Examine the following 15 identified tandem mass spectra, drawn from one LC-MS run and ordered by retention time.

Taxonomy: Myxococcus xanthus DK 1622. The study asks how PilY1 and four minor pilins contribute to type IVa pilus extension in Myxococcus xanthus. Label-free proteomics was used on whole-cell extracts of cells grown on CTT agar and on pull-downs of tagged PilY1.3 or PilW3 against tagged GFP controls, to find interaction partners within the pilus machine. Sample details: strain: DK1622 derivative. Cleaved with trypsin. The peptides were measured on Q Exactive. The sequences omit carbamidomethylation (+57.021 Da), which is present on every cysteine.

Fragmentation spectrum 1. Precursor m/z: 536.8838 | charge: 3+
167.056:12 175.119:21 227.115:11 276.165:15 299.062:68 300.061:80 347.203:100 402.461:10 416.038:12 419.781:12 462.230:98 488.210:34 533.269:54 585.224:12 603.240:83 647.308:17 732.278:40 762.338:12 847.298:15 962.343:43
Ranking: {"SRDEDEDDNADATR": "99%"}
Calculated monoisotopic mass: 1607.6295 Da; Precursor mass error: +0.0 ppm; Share of listed intensity explained: 74%; Cleavages seen: 10 of 13; Order not fixed by the main ion series: S1-E4
Ions assigned:
* 175.119 = y1
* 276.165 = y2
* 347.203 = y3
* 462.230 = y4
* 533.269 = y5
* 647.308 = y6
* 762.338 = y7
* 488.210 = b4
* 603.240 = b5
* 732.278 = b6
* 847.298 = b7
* 962.343 = b8
* 227.115 = b2-NH3
* 585.224 = b5-H2O

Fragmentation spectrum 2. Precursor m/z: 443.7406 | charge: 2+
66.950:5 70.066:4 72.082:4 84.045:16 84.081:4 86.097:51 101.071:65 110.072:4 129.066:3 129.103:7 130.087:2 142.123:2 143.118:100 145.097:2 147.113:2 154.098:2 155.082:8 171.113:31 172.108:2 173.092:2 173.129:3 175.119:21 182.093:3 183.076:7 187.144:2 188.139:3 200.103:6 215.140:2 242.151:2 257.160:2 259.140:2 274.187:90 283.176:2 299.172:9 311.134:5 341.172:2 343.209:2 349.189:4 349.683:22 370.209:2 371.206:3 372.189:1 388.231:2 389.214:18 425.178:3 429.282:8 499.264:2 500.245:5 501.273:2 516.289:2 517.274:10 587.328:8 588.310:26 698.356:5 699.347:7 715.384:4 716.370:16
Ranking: {"GLQAENVR": "99%"}
Calculated monoisotopic mass: 885.4668 Da; Precursor mass error: -0.2 ppm; Share of listed intensity explained: 80%; Cleavages seen: 6 of 7; Order not fixed by the main ion series: G1-L2
Ions assigned:
* 175.119 = y1
* 274.187 = y2
* 388.231 = y3
* 517.274 = y4
* 259.140 = y4++
* 588.310 = y5
* 716.370 = y6
* 171.113 = b2
* 299.172 = b3
* 370.209 = b4
* 257.160 = y2-NH3
* 371.206 = y3-NH3
* 499.264 = y4-H2O
* 500.245 = y4-NH3
* 698.356 = y6-H2O
* 699.347 = y6-NH3
* 349.683 = y6-H2O++
* 143.118 = a2
* 172.108 = int. QA-CO
* 200.103 = int. QA
* 242.151 = int. LQ
* 72.082 = imm V
* 84.045 = imm E-H2O
* 86.097 = imm L/I
* 101.071 = imm Q

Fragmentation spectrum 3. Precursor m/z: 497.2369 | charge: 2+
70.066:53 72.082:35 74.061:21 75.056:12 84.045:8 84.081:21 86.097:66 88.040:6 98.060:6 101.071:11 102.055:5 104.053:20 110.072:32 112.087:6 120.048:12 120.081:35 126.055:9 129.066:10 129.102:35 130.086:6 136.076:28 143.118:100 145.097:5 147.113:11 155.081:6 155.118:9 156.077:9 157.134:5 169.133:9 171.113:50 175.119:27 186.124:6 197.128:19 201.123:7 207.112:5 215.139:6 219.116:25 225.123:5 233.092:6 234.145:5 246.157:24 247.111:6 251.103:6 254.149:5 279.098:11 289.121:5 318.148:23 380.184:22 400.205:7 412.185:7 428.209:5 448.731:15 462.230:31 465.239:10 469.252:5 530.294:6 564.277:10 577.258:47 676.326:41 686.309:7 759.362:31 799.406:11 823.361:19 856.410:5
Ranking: {"GIM[Oxidation]VDSEAR": "99%"}
Calculated monoisotopic mass: 992.4597 Da; Precursor mass error: -0.5 ppm; Share of listed intensity explained: 55%; Cleavages seen: 6 of 8; Order not fixed by the main ion series: G1-I2, S6-E7
Ions assigned:
* 175.119 = y1
* 246.157 = y2
* 462.230 = y4
* 577.258 = y5
* 676.326 = y6
* 823.361 = y7
* 412.185 = y7++
* 171.113 = b2
* 318.148 = b3
* 759.362 = y7-CH4SO
* 380.184 = y7-CH4SO++
* 254.149 = b3-CH4SO
* 143.118 = a2
* 465.239 = p-CH4SO++
* 219.116 = int. M[Oxidation]V-CO
* 247.111 = int. M[Oxidation]V
* 72.082 = imm V
* 84.045 = imm E-H2O
* 86.097 = imm L/I
* 88.040 = imm D
* 102.055 = imm E
* 104.053 = imm M
* 112.087 = imm R-NH3

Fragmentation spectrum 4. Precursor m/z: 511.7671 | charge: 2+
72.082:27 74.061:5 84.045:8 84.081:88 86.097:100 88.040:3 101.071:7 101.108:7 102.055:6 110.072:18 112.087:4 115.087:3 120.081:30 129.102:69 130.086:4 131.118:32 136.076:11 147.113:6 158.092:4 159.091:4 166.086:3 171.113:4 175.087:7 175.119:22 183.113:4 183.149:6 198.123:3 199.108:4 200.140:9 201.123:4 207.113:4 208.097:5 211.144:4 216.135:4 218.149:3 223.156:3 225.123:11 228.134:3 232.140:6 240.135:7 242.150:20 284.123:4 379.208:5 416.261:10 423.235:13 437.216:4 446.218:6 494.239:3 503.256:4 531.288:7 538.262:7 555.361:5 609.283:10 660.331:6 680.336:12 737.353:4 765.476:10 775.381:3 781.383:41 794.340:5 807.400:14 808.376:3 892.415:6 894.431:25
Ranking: {"KSFEDALGR": "99%"}
Calculated monoisotopic mass: 1021.5193 Da; Precursor mass error: +0.4 ppm; Share of listed intensity explained: 48%; Cleavages seen: 7 of 8; Order not fixed by the main ion series: A6-L7
Ions assigned:
* 175.119 = y1
* 232.140 = y2
* 416.261 = y4
* 531.288 = y5
* 660.331 = y6
* 807.400 = y7
* 894.431 = y8
* 216.135 = b2
* 158.092 = y1-NH3
* 198.123 = b2-H2O
* 199.108 = b2-NH3
* 101.108 = a1
* 503.256 = p-NH3++
* 242.150 = int. ALG
* 84.045 = imm E-H2O
* 84.081 = imm K-NH3
* 86.097 = imm L/I
* 88.040 = imm D
* 102.055 = imm E
* 112.087 = imm R-NH3
* 120.081 = imm F

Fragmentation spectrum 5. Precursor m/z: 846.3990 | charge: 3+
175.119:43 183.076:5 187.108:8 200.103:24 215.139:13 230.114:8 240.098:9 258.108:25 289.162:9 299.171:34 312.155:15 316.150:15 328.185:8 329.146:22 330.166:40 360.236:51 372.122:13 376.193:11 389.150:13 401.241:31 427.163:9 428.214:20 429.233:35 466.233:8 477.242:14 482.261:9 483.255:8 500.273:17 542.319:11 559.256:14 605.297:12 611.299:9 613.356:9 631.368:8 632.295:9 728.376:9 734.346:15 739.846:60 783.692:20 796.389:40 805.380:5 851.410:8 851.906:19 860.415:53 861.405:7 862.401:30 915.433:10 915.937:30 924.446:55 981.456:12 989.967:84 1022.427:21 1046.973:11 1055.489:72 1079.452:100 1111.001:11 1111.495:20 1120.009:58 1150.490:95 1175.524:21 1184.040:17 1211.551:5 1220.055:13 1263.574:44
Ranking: {"VAQEMMQQISQEETTGDRDGKR": "99%"}
Calculated monoisotopic mass: 2536.1646 Da; Precursor mass error: +4.2 ppm; Share of listed intensity explained: 57%; Cleavages seen: 12 of 21; Order not fixed by the main ion series: V1-A2, S10-Q11, E12-D17, R18-D19, G20-K21
Ions assigned:
* 175.119 = y1
* 360.236 = y3
* 631.368 = y5
* 632.295 = y11++
* 739.846 = y13++
* 796.389 = y14++
* 860.415 = y15++
* 924.446 = y16++
* 989.967 = y17++
* 1055.489 = y18++
* 1120.009 = y19++
* 1184.040 = y20++
* 299.171 = b3
* 428.214 = b4
* 559.256 = b5
* 613.356 = y5-H2O
* 728.376 = y6-H2O
* 851.410 = y15-H2O++
* 851.906 = y15-NH3++
* 915.433 = y16-H2O++
* 915.937 = y16-NH3++
* 981.456 = y17-NH3++
* 1046.973 = y18-NH3++
* 1111.001 = y19-H2O++
* 1111.495 = y19-NH3++
* 1175.524 = y20-NH3++
* 200.103 = int. AQ
* 230.114 = int. QE-CO
* 240.098 = int. QE-H2O
* 258.108 = int. QE
* 329.146 = int. AQE
* 389.150 = int. QEM
Probably mixed in: LTDVLAGCGAEQTSGGR [z=2] - b2 215.139, y3 289.162, b3 330.166, y4 376.193, b4 429.233, y5 477.242, b5 542.319, y6 605.297, y7 734.346, y8 805.380, y9 862.401, y10 1022.427, y11 1079.452, y12 1150.490, y13 1263.574

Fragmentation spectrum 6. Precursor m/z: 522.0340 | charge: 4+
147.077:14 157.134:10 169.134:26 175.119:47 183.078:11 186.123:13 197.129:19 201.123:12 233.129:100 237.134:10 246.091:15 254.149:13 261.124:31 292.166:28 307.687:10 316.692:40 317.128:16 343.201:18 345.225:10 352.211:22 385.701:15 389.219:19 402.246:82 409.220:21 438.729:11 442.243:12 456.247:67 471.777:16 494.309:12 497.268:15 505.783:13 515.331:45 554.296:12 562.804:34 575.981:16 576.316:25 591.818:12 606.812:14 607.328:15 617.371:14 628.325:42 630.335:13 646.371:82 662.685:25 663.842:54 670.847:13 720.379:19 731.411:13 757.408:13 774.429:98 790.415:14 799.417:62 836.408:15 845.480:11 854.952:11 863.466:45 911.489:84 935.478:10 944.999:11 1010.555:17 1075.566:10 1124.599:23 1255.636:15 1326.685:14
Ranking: {"VPYKGTLAMNVHQMLGGIR": "99%"}
Calculated monoisotopic mass: 2084.1023 Da; Precursor mass error: +2.2 ppm; Share of listed intensity explained: 79%; Cleavages seen: 15 of 18; Order not fixed by the main ion series: G5-L7, G17-I18
Ions assigned:
* 175.119 = y1
* 345.225 = y3
* 402.246 = y4
* 515.331 = y5
* 646.371 = y6
* 774.429 = y7
* 911.489 = y8
* 456.247 = y8++
* 1010.555 = y9
* 505.783 = y9++
* 1124.599 = y10
* 562.804 = y10++
* 1255.636 = y11
* 628.325 = y11++
* 1326.685 = y12
* 663.842 = y12++
* 799.417 = y15++
* 863.466 = y16++
* 575.981 = y16+++
* 944.999 = y17++
* 630.335 = y17+++
* 662.685 = y18+++
* 197.129 = b2
* 1075.566 = b10
* 720.379 = b13++
* 757.408 = y7-NH3
* 497.268 = y9-NH3++
* 790.415 = y15-H2O++
* 854.952 = y16-NH3++
* 169.134 = a2
* 186.123 = int. KG
* 233.129 = int. PY-CO
* 237.134 = int. VH
* 246.091 = int. MN
* 261.124 = int. PY
* 292.166 = int. YK
* 317.128 = int. AMN
* 343.201 = int. GTLA
* 389.219 = int. PYK
* 576.316 = y16+++ isotope

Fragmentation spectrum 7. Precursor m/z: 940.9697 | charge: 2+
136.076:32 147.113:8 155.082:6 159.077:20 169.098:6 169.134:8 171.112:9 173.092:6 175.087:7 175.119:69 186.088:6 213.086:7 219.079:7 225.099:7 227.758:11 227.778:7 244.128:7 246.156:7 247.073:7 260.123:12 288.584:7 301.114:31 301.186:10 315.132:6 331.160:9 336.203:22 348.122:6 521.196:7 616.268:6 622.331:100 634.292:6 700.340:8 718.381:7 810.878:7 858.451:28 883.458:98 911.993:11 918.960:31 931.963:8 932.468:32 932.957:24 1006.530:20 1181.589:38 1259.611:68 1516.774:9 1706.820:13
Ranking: {"DMTPVRPFLSDATFQR": "90%"}
Calculated monoisotopic mass: 1879.9251 Da; Precursor mass error: -0.1 ppm; Share of listed intensity explained: 55%; Cleavages seen: 6 of 15; Order not fixed by the main ion series: P4-R6, P7-D11, A12-Q15
Ions assigned:
* 175.119 = y1
* 622.331 = y5
* 1181.589 = y10
* 883.458 = y15++
* 247.073 = b2
* 348.122 = b3
* 700.340 = b6
* 1259.611 = b11
* 1706.820 = b15
* 1516.774 = y13-NH3
* 219.079 = a2
* 931.963 = p-H2O++
* 932.468 = p-NH3++
* 155.082 = int. AT-H2O
* 173.092 = int. AT

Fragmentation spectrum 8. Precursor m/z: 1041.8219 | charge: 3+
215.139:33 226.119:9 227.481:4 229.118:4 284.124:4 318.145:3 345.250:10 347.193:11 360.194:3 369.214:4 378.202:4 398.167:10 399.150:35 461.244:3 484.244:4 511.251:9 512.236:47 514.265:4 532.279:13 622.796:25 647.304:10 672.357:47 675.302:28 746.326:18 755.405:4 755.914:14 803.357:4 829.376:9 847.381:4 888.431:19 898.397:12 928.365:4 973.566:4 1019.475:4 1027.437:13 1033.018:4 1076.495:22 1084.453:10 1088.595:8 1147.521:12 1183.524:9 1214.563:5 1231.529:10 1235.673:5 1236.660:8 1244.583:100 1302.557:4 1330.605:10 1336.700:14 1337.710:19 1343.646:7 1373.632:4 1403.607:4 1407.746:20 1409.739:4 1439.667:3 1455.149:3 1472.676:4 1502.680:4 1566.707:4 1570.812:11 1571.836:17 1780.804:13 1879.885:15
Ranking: {"TLYTAFGVGSEHSDSVEVPAGMSEPLDAEK": "90%"}
Calculated monoisotopic mass: 3122.4390 Da; Precursor mass error: +1.6 ppm; Share of listed intensity explained: 44%; Cleavages seen: 10 of 29; Order not fixed by the main ion series: T1-L2, T4-E17, S23-E24, P25-D27, A28-K30
Ions assigned:
* 347.193 = y3
* 672.357 = y6
* 888.431 = y8
* 1019.475 = y9
* 1076.495 = y10
* 1147.521 = y11
* 1244.583 = y12
* 622.796 = y12++
* 1343.646 = y13
* 1373.632 = y27++
* 215.139 = b2
* 378.202 = b3
* 1780.804 = b17
* 1879.885 = b18
* 360.194 = b3-H2O
* 461.244 = b4-H2O
* 532.279 = b5-H2O
* 226.119 = int. PAG
* 229.118 = int. VE

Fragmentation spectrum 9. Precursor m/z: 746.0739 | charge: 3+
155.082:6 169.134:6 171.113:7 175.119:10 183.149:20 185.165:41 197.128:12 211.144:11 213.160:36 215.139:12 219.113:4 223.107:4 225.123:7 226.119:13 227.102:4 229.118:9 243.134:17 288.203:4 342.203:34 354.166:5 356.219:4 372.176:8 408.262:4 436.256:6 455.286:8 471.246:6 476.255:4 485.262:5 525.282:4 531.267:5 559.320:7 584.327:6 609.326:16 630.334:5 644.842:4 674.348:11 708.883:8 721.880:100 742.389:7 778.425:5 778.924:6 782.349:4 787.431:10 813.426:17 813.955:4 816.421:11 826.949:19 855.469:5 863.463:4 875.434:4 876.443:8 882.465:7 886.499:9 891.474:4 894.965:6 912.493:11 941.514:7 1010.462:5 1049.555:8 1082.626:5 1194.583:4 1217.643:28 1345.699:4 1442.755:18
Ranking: {"LVELEPLPGAPAHVAGTFVYR": "99%"}
Calculated monoisotopic mass: 2235.2052 Da; Precursor mass error: -2.4 ppm; Share of listed intensity explained: 76%; Cleavages seen: 15 of 20; Order not fixed by the main ion series: L1-V2, P11-A12, G16-T17, F18-Y20
Ions assigned:
* 175.119 = y1
* 742.389 = y6
* 813.426 = y7
* 912.493 = y8
* 1049.555 = y9
* 525.282 = y9++
* 1217.643 = y11
* 609.326 = y11++
* 644.842 = y12++
* 1345.699 = y13
* 1442.755 = y14
* 721.880 = y14++
* 778.425 = y15++
* 891.474 = y17++
* 213.160 = b2
* 342.203 = b3
* 455.286 = b4
* 584.327 = b5
* 826.949 = b17++
* 882.465 = y17-H2O++
* 185.165 = a2
* 155.082 = int. PG
* 171.113 = int. VA
* 183.149 = int. PL-CO
* 211.144 = int. PL
* 215.139 = int. EL-CO
* 225.123 = int. EL-H2O
* 226.119 = int. PGA
* 227.102 = int. EP
* 229.118 = int. VE
* 243.134 = int. EL
* 354.166 = int. ELE-H2O
* 372.176 = int. ELE
* 436.256 = int. PLPGA
* 471.246 = int. VELE
* 531.267 = int. PGAPAH
* 778.924 = y15++ isotope

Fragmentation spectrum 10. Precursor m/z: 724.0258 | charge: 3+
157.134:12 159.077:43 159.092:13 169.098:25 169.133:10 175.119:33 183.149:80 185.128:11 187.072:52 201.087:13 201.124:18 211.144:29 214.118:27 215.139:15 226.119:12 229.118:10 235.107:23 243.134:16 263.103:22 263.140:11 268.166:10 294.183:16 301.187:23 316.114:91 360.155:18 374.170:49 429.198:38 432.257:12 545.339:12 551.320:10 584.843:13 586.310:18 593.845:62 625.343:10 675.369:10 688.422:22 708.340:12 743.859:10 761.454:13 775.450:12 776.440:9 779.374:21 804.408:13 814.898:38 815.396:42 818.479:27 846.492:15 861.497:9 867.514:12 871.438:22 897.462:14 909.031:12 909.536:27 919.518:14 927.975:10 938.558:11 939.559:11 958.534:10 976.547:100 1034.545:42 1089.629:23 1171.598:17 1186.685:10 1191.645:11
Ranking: {"DAELIAAADEHGMAMVLTGVR": "99%"}
Calculated monoisotopic mass: 2169.0558 Da; Precursor mass error: -0.1 ppm; Share of listed intensity explained: 39%; Cleavages seen: 14 of 20; Order not fixed by the main ion series: D1-A2, D9-E10, G12-M13, M15-V16, T18-V20
Ions assigned:
* 175.119 = y1
* 432.257 = y4
* 545.339 = y5
* 775.450 = y7
* 846.492 = y8
* 1034.545 = y10
* 1171.598 = y11
* 586.310 = y11++
* 708.340 = y13++
* 743.859 = y14++
* 779.374 = y15++
* 814.898 = y16++
* 871.438 = y17++
* 927.975 = y18++
* 187.072 = b2
* 316.114 = b3
* 429.198 = b4
* 159.077 = a2
* 214.118 = int. AAA
* 815.396 = y16++ isotope
Probably mixed in: FDPIGTGPLGTVFK [z=2] - b2 263.103, y2 294.183, b3 360.155, y5 551.320, y7 761.454, y8 818.479, y10 976.547, y11 1089.629, y12 1186.685

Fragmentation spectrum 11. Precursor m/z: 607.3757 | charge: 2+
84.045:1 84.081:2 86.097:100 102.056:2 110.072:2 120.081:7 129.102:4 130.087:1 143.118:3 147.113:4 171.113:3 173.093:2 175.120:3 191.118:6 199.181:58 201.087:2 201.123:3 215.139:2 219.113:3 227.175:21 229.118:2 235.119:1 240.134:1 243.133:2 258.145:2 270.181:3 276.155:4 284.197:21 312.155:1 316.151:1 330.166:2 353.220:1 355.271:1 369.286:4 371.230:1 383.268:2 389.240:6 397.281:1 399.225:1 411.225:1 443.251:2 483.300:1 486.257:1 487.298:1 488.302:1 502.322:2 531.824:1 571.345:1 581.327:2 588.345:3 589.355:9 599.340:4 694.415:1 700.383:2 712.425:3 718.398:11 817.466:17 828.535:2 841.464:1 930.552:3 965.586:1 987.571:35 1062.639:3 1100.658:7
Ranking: {"ILGLVESLLEK": "99%"}
Calculated monoisotopic mass: 1212.7329 Da; Precursor mass error: +3.2 ppm; Share of listed intensity explained: 87%; Cleavages seen: 10 of 10; Order not fixed by the main ion series: none
Ions assigned:
* 147.113 = y1
* 276.155 = y2
* 389.240 = y3
* 502.322 = y4
* 589.355 = y5
* 718.398 = y6
* 817.466 = y7
* 930.552 = y8
* 987.571 = y9
* 1100.658 = y10
* 227.175 = b2
* 284.197 = b3
* 397.281 = b4
* 712.425 = b7
* 129.102 = y1-H2O
* 130.087 = y1-NH3
* 258.145 = y2-H2O
* 371.230 = y3-H2O
* 571.345 = y5-H2O
* 700.383 = y6-H2O
* 694.415 = b7-H2O
* 199.181 = a2
* 369.286 = a4
* 143.118 = int. LG-CO
* 171.113 = int. LG
* 201.123 = int. SL
* 215.139 = int. LE-CO
* 229.118 = int. VE
* 243.133 = int. LE
* 270.181 = int. GLV
* 312.155 = int. ESL-H2O
* 316.151 = int. VES
* 330.166 = int. ESL
* 383.268 = int. LGLV
* 399.225 = int. GLVE
* 443.251 = int. ESLL
* 84.045 = imm E-H2O
* 84.081 = imm K-NH3
* 86.097 = imm L/I
* 102.056 = imm E

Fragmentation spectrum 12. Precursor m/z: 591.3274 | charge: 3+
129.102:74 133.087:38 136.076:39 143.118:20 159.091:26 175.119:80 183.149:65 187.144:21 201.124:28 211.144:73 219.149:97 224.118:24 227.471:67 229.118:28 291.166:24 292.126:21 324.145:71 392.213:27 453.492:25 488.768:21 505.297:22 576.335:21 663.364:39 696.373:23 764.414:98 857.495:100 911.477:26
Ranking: {"FVGYAPILFTSALTGSK": "90%"}
Calculated monoisotopic mass: 1770.9556 Da; Precursor mass error: +2.7 ppm; Share of listed intensity explained: 41%; Cleavages seen: 7 of 16; Order not fixed by the main ion series: F1-L8, G15-K17
Ions assigned:
* 291.166 = y3
* 392.213 = y4
* 505.297 = y5
* 576.335 = y6
* 663.364 = y7
* 764.414 = y8
* 911.477 = y9
* 129.102 = y1-H2O
* 219.149 = a2
* 292.126 = int. GYA
* 136.076 = imm Y

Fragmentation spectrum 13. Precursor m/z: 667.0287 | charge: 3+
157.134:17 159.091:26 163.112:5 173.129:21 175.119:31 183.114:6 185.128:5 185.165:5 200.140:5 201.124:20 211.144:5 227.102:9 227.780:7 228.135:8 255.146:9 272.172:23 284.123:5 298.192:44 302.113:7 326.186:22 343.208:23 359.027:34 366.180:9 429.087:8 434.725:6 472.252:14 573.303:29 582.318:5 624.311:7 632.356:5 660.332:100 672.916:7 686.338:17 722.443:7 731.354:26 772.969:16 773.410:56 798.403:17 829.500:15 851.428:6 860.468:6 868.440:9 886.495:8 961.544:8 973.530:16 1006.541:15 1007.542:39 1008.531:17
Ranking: {"GGLPEGTSTLLSLLSTEAPR": "99%"}
Calculated monoisotopic mass: 1998.0633 Da; Precursor mass error: +0.5 ppm; Share of listed intensity explained: 53%; Cleavages seen: 10 of 19; Order not fixed by the main ion series: G1-L3, P4-L11
Ions assigned:
* 175.119 = y1
* 272.172 = y2
* 343.208 = y3
* 472.252 = y4
* 573.303 = y5
* 660.332 = y6
* 773.410 = y7
* 886.495 = y8
* 973.530 = y9
* 228.135 = b3
* 255.146 = y2-NH3
* 326.186 = y3-NH3
* 1008.531 = b11-H2O
* 200.140 = a3
* 173.129 = int. LS-CO
* 183.114 = int. LS-H2O
* 201.124 = int. LS
* 211.144 = int. LP
* 227.102 = int. PE
* 284.123 = int. PEG

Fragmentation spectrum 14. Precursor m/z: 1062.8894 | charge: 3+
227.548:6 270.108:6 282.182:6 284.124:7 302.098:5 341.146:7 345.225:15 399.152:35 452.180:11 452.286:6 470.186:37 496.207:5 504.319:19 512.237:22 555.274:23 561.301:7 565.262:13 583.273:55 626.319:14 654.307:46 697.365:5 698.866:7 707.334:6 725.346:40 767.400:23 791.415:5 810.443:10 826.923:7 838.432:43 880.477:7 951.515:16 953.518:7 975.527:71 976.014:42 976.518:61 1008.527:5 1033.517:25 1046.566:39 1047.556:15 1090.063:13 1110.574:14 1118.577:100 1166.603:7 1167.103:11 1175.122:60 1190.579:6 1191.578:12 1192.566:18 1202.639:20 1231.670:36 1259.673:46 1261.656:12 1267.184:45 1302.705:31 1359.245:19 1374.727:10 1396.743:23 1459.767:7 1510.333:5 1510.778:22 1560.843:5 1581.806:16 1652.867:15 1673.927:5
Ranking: {"APDGELAALLGLDGQLAANHGGVAPGFLSEAVR": "99%"}
Calculated monoisotopic mass: 3185.6469 Da; Precursor mass error: -0.2 ppm; Share of listed intensity explained: 85%; Cleavages seen: 21 of 32; Order not fixed by the main ion series: A1-D3, G14-L16, G22-V23, P25-L28, S29-E30, A31-R33
Ions assigned:
* 345.225 = y3
* 561.301 = y5
* 975.527 = y9
* 1046.566 = y10
* 1202.639 = y12
* 1259.673 = y13
* 1396.743 = y14
* 698.866 = y14++
* 1510.778 = y15
* 1581.806 = y16
* 791.415 = y16++
* 1652.867 = y17
* 826.923 = y17++
* 976.014 = y20++
* 1033.517 = y21++
* 1090.063 = y22++
* 1118.577 = y23++
* 1175.122 = y24++
* 1231.670 = y25++
* 1267.184 = y26++
* 1302.705 = y27++
* 1359.245 = y28++
* 284.124 = b3
* 341.146 = b4
* 470.186 = b5
* 583.273 = b6
* 654.307 = b7
* 725.346 = b8
* 838.432 = b9
* 951.515 = b10
* 1008.527 = b11
* 1166.603 = y24-NH3++
* 452.180 = b5-H2O
* 565.262 = b6-H2O
* 707.334 = b8-H2O
* 555.274 = a6
* 626.319 = a7
* 270.108 = int. PDG
* 302.098 = int. DGE
* 399.152 = int. PDGE
* 512.237 = int. PDGEL
* 976.518 = y20++ isotope
* 1167.103 = y24-NH3++ isotope

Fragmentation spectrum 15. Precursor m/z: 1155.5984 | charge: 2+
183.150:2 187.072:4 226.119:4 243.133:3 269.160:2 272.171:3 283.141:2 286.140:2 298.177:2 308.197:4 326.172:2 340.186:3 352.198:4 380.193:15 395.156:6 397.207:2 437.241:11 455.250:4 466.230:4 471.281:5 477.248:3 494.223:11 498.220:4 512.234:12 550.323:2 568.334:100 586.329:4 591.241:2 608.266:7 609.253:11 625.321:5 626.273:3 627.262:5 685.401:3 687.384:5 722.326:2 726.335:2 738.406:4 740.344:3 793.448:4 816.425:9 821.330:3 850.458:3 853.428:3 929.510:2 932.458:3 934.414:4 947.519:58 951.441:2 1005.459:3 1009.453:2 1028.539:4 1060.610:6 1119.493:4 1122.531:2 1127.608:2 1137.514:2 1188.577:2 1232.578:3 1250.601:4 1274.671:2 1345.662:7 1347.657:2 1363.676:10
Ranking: {"QPGEVDPDIADIIPGPQPPLEI": "99%"}
Calculated monoisotopic mass: 2309.1791 Da; Precursor mass error: +1.4 ppm; Share of listed intensity explained: 80%; Cleavages seen: 11 of 21; Order not fixed by the main ion series: Q1-P2, E4-D6, P7-I9, A10-D11, P16-Q17, P19-I22
Ions assigned:
* 471.281 = y4
* 568.334 = y5
* 793.448 = y7
* 850.458 = y8
* 947.519 = y9
* 1060.610 = y10
* 226.119 = b2
* 283.141 = b3
* 626.273 = b6
* 951.441 = b9
* 1137.514 = b11
* 1250.601 = b12
* 1363.676 = b13
* 243.133 = y2-H2O
* 550.323 = y5-H2O
* 929.510 = y9-H2O
* 395.156 = b4-NH3
* 494.223 = b5-NH3
* 608.266 = b6-H2O
* 609.253 = b6-NH3
* 821.330 = b8-NH3
* 934.414 = b9-NH3
* 1005.459 = b10-NH3
* 1119.493 = b11-H2O
* 1232.578 = b12-H2O
* 1345.662 = b13-H2O
* 187.072 = int. GE
* 286.140 = int. GEV
* 308.197 = int. PPL
* 326.172 = int. PDI
* 340.186 = int. PLE
* 380.193 = int. PGPQ
* 397.207 = int. PDIA
* 437.241 = int. PPLE
* 477.248 = int. PGPQP
* 498.220 = int. PGEVD
* 512.234 = int. PDIAD
* 625.321 = int. PDIADI